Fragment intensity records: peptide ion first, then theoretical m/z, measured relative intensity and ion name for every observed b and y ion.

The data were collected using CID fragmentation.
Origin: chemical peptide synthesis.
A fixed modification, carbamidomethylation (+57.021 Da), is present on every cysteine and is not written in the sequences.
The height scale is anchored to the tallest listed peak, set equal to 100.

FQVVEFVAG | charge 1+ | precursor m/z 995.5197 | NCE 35
BEGIN PEAKS
(375.203,1) (b_3)
(474.271,2) (b_4)
(522.256,1) (y_5)
(603.314,4) (b_5)
(621.324,3) (y_6)
(720.393,2) (y_7)
(750.382,21) (b_6)
(848.451,1) (y_8)
(849.451,81) (b_7)
(920.488,100) (b_8)
END PEAKS

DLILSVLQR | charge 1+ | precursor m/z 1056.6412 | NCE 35
BEGIN PEAKS
(342.202,2) (b_3)
(416.262,1) (y_3)
(455.286,2) (b_4)
(515.330,2) (y_4)
(542.318,2) (b_5)
(602.362,3) (y_5)
(641.387,2) (b_6)
(715.446,3) (y_6)
(754.471,2) (b_7)
(828.530,4) (y_7)
(882.529,2) (b_8)
(941.614,100) (y_8)
END PEAKS

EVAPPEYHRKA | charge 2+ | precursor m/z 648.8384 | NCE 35
BEGIN PEAKS
(374.251,1) (y_3)
(450.738,2) (y_7^2)
(499.264,100) (y_8^2)
(511.310,4) (y_4)
(534.783,32) (y_9^2)
(584.317,6) (y_10^2)
(604.315,13) (b_10^2)
(674.373,4) (y_5)
(786.367,1) (b_7)
(803.416,1) (y_6)
(900.469,7) (y_7)
(923.426,1) (b_8)
(997.521,9) (y_8)
(1068.558,2) (y_9)
(1079.527,1) (b_9)
END PEAKS

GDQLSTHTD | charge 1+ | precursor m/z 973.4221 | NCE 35
BEGIN PEAKS
(372.151,19) (y_3)
(473.199,9) (y_4)
(560.231,16) (y_5)
(602.278,3) (b_6)
(673.315,8) (y_6)
(739.337,73) (b_7)
(801.374,40) (y_7)
(840.385,100) (b_8)
(916.401,5) (y_8)
END PEAKS

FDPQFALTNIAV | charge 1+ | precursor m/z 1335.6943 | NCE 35
BEGIN PEAKS
(706.320,2) (b_6)
(819.404,8) (b_7)
(920.451,7) (b_8)
(1034.494,9) (b_9)
(1073.599,10) (y_10)
(1147.578,100) (b_10)
(1218.615,38) (b_11)
END PEAKS

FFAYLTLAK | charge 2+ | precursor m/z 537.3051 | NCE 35
BEGIN PEAKS
(295.144,31) (b_2)
(331.234,2) (y_3)
(366.181,11) (b_3)
(432.282,8) (y_4)
(529.245,4) (b_4)
(545.366,9) (y_5)
(642.329,4) (b_5)
(708.429,23) (y_6)
(779.466,100) (y_7)
(926.535,4) (y_8)
(927.497,3) (b_8)
END PEAKS

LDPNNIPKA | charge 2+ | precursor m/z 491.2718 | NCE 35
BEGIN PEAKS
(229.118,13) (b_2)
(315.203,14) (y_3)
(377.216,100) (y_7^2)
(428.287,1) (y_4)
(434.730,4) (y_8^2)
(446.748,8) (b_8^2)
(542.330,1) (y_5)
(554.257,1) (b_5)
(667.341,15) (b_6)
(753.425,39) (y_7)
(764.394,1) (b_7)
END PEAKS